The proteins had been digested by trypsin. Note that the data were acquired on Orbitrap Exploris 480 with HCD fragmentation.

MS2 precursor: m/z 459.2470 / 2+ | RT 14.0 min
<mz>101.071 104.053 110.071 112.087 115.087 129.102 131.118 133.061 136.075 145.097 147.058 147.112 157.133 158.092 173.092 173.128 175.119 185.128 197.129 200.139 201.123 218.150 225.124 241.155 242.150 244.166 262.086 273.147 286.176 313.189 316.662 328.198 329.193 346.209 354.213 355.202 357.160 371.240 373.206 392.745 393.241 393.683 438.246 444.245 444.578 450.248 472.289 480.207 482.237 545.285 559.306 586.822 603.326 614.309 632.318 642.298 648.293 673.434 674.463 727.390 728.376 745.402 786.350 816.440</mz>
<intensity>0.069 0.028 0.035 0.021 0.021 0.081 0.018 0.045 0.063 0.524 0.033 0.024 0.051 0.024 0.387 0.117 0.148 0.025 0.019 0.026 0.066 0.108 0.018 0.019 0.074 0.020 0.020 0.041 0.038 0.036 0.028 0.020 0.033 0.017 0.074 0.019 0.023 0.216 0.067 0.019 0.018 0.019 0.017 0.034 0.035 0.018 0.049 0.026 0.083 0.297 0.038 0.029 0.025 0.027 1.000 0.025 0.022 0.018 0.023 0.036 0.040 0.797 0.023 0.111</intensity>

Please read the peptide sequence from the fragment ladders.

The precursor has m/z 459.2470 and charge 2+, which gives a neutral mass of 916.479 Da.

Take water plus a proton (19.018) as the start and read the y series from the C-terminus:
y1 175.119: +156.101 = R
y3 371.240: +196.121 = possibly P + V
y? 545.285: +174.045 = possibly A + C, or S + S
y? 632.318: +87.033 = S
y? 745.402: +113.084 = L/I
y? 816.440: +71.038 = A
Subtracting the last y ion from MH+: 101.05 = T

The b series goes from the N-terminus, and its starting value is a proton (1.007):
b2 173.092: +172.085 = possibly A + T
b3 286.176: +113.084 = L/I
b4 373.206: +87.030 = S

Together the steps give TALS<174.045><196.121>R, with each open stretch written as its mass. L stands for leucine or isoleucine, which have the same mass.

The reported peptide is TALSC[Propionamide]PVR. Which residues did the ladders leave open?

Gap 174.045 -> C[Propionamide] (174.046)
Gap 196.121 -> PV (196.121)
Its calculated mass is 916.480 Da, and the precursor gives 916.479.

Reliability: probable, 90%
Matched peaks: 632.318 -> y5; 745.402 -> y6; 145.097 -> a2; 173.092 -> b2; 545.285 -> y4; 371.240 -> y3; 175.119 -> y1; 173.128 -> int(LS-CO); 816.440 -> y7; 354.213 -> y3-NH3; 373.206 -> b4; 201.123 -> int(LS); 157.133 -> int(AL-CO); 273.147 -> y4++; 728.376 -> y6-NH3; 286.176 -> b3; 727.390 -> y6-H2O; 316.662 -> y5++; 614.309 -> y5-H2O; 185.128 -> int(AL); 158.092 -> y1-NH3; 112.087 -> immonium R-NH3; 262.086 -> int(SC[Propionamide]); 197.129 -> int(PV)